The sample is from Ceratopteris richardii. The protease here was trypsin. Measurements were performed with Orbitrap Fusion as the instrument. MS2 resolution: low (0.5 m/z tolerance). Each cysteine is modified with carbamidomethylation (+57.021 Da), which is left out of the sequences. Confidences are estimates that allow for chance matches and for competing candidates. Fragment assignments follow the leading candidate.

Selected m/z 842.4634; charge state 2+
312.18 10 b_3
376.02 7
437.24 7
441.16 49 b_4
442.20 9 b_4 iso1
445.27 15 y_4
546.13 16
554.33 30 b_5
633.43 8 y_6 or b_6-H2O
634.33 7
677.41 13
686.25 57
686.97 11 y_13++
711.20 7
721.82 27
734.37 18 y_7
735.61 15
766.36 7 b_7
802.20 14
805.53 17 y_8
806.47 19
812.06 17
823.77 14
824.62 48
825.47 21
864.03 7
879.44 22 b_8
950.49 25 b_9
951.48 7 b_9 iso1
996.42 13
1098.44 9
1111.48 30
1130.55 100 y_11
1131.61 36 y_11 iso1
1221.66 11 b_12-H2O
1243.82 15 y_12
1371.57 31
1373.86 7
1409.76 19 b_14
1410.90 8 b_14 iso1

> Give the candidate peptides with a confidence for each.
{"(ac)-AVVELPDLATSTGLQK": "firm"}